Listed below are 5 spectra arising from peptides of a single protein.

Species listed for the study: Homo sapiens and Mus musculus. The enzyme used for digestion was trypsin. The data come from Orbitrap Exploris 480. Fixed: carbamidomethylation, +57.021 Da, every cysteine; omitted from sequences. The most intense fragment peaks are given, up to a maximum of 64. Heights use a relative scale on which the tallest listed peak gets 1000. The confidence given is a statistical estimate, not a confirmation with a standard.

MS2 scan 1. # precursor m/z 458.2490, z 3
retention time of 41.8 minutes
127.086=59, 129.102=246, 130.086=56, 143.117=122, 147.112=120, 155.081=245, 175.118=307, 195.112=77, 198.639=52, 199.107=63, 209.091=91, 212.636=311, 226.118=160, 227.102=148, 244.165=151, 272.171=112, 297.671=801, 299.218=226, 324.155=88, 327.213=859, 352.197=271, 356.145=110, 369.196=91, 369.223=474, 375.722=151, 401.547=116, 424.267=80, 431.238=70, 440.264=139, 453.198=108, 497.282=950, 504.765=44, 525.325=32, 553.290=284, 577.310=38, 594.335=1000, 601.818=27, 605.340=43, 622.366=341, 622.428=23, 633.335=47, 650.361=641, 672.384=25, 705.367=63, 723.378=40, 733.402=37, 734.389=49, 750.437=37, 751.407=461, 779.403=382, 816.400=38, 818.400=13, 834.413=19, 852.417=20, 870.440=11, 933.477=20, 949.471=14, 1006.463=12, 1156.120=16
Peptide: RGIPPEEPGAPPR - confident
Marked peaks: 127.086 internal PG-28, 155.081 internal PG, 175.118 y1, 195.112 internal PP, 199.107 internal PE-28, 209.091 internal PE-18, 212.636 b4^2, 226.118 internal PGA, 227.102 internal PE, 272.171 y2, 297.671 y6^2, 299.218 a3, 324.155 internal PPE, 327.213 b3, 352.197 y3-17, 356.145 internal PEE, 369.223 y3, 424.267 b4, 440.264 y4, 453.198 internal PPEE, 497.282 y5, 577.310 y6-17, 594.335 y6, 622.366 a6, 633.335 b6-17, 650.361 b6, 705.367 y7-18, 723.378 y7, 751.407 a7, 779.403 b7, 834.413 y8-18, 852.417 y8, 933.477 b9, 949.471 y9

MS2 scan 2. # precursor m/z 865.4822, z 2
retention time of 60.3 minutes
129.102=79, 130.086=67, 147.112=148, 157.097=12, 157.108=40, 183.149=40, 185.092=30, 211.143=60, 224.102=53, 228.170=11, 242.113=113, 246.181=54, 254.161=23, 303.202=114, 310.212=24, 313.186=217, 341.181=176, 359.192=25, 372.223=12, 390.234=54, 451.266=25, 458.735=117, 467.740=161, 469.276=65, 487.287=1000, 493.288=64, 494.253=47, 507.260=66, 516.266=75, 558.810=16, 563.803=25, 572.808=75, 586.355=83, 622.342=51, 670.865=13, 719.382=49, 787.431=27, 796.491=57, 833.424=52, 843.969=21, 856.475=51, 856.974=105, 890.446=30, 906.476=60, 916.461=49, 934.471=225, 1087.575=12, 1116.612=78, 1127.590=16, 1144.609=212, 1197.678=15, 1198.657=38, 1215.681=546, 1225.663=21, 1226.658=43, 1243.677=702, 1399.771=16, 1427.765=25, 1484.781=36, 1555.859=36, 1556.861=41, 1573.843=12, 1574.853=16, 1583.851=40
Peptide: RPPAAPENTPLVPSGVK - confident
Marked peaks: 129.102 y1-18, 130.086 y1-17, 147.112 y1, 157.097 internal GV, 183.149 internal PL-28, 185.092 internal PS, 211.143 internal PL, 224.102 internal PSG-18, 228.170 y2-18, 242.113 internal PSG, 246.181 y2, 254.161 b2, 303.202 y3, 310.212 internal PLV, 341.181 internal VPSG, 372.223 y4-18, 390.234 y4, 458.735 b9-18^2, 467.740 b9^2, 469.276 y5-18, 487.287 y5, 493.288 b5, 507.260 b10-18^2, 516.266 b10^2, 563.803 b11-18^2, 572.808 b11^2, 586.355 y6, 622.342 b12^2, 670.865 b13^2, 719.382 b7, 787.431 y16^2, 796.491 y8, 833.424 b8, 856.475 parent-18^2, 856.974 parent-17^2, 906.476 a9, 916.461 b9-18, 934.471 b9, 1116.612 a11, 1127.590 b11-17, 1144.609 b11, 1215.681 a12, 1225.663 b12-18, 1226.658 b12-17, 1243.677 b12, 1399.771 a14, 1427.765 b14, 1484.781 b15, 1555.859 y16-18, 1556.861 y16-18 iso1, 1573.843 y16, 1574.853 y16 iso1, 1583.851 b16

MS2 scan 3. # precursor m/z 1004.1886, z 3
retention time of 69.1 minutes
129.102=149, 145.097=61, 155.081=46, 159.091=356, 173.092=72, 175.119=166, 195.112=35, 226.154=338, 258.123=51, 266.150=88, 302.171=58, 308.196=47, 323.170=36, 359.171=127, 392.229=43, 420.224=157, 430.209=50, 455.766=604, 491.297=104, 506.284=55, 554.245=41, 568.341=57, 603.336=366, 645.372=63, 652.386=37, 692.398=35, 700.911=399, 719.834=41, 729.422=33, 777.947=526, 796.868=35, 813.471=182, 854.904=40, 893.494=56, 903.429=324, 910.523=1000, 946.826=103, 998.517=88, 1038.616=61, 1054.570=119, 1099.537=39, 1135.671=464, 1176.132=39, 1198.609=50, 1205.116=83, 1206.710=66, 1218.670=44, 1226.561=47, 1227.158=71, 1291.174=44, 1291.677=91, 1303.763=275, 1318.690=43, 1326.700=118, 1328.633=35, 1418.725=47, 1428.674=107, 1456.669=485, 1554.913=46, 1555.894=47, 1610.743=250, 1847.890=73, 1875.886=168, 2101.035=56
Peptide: TAWAETSRPPETEPGPPAPKPPLPPPHR - confident
Marked peaks: 145.097 a2, 155.081 b2-18, 159.091 imm. W, 173.092 b2, 175.119 y1, 195.112 internal PP, 226.154 internal PK, 258.123 internal AW, 266.150 internal PPA, 302.171 y5^2, 308.196 internal PPL, 323.170 internal GPPA, 359.171 b3, 420.224 internal PGPPA, 430.209 b4, 455.766 y8^2, 491.297 internal PPAPK, 506.284 y4, 554.245 internal PPETE, 568.341 y10^2, 603.336 y5, 652.386 y12^2, 692.398 y13-17^2, 700.911 y13^2, 719.834 b13-18^2, 729.422 y14^2, 777.947 y15^2, 796.868 b15-18^2, 813.471 y7, 893.494 y8-17, 903.429 b8, 910.523 y8, 946.826 y26^3, 998.517 parent-17^3, 1038.616 y9, 1054.570 y20^2, 1099.537 b21^2, 1135.671 y10, 1176.132 y22^2, 1206.710 y11, 1291.174 y24^2, 1291.677 y24^2 iso1, 1303.763 y12, 1326.700 y25^2, 1418.725 b27^2, 1428.674 a13, 1456.669 b13, 1610.743 b15, 1847.890 a18, 1875.886 b18, 2101.035 b20

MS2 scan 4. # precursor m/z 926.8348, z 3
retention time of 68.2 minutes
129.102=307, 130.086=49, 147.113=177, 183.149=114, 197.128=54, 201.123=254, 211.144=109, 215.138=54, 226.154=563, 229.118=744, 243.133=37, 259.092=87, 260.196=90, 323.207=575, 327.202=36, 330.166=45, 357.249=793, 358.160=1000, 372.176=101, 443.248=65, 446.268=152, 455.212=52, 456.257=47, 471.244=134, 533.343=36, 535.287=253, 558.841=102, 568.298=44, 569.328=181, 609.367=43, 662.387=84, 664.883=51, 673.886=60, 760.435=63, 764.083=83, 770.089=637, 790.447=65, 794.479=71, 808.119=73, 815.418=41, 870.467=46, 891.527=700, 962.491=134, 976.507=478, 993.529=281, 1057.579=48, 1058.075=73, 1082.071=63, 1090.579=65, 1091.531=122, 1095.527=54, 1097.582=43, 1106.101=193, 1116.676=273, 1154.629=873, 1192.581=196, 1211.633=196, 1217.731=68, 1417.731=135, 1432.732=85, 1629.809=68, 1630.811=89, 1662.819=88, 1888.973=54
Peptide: VEELPPKPLEQGDETPKPPKPDPLK - confident
Marked peaks: 129.102 y1-18, 130.086 y1-17, 147.113 y1, 183.149 internal LP-28, 201.123 a2, 211.144 internal LP, 215.138 internal EL-28, 226.154 internal PK, 229.118 b2, 243.133 internal EL, 259.092 internal EE, 260.196 y2, 323.207 internal PPK, 327.202 internal TPK, 330.166 a3, 357.249 y3, 358.160 b3, 372.176 internal EEL, 443.248 a4, 446.268 y8^2, 471.244 b4, 533.343 internal PPKPL, 535.287 internal PPKPD, 558.841 y10^2, 568.298 b5, 569.328 y5, 609.367 y11^2, 662.387 internal PPKPLE, 664.883 y12-18^2, 673.886 y12^2, 794.479 y7, 891.527 y8, 993.529 y18^2, 1057.579 y19^2, 1058.075 y19^2 iso1, 1097.582 y20-17^2, 1106.101 y20^2, 1116.676 y10, 1154.629 y21^2, 1211.633 b22^2, 1217.731 y11, 1432.732 b13, 1662.819 b15

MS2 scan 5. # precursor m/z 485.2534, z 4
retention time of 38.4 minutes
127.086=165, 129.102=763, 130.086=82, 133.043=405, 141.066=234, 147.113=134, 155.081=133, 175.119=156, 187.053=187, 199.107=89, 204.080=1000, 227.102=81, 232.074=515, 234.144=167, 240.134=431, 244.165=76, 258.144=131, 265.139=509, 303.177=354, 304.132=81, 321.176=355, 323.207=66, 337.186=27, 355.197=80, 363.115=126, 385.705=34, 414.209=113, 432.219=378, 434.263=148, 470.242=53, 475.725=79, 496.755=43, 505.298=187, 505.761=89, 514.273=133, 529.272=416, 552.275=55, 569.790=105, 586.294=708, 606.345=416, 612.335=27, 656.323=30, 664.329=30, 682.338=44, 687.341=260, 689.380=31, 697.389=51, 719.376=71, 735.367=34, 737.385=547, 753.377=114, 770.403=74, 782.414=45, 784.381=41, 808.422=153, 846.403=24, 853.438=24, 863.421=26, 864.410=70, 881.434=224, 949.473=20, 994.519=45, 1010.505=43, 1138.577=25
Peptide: KEPPKEETAQLTGPEAGR - confident
Marked peaks: 175.119 y1, 240.134 b2-18, 258.144 b2, 265.139 y5^2, 303.177 y3, 323.207 internal PPK, 337.186 b3-18, 355.197 b3, 414.209 y4-18, 432.219 y4, 470.242 b8^2, 496.755 b9-18^2, 505.761 b9^2, 529.272 y5, 569.790 b10^2, 586.294 y6, 656.323 internal PKEETA, 682.338 internal PPKEET, 687.341 y7, 735.367 y14-17^2, 782.414 y8-18, 1010.505 b9, 1138.577 b10
Likely also present: CAMTALSSK/2 at m/z 484.73, with 147.113 y1, 232.074 b2, 234.144 y2, 321.176 y3, 363.115 b3, 434.263 y4, 505.298 y5, 606.345 y6, 737.385 y7, 808.422 y8

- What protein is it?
  Protein PRRC2A (PRRC2A, P48634, Homo sapiens).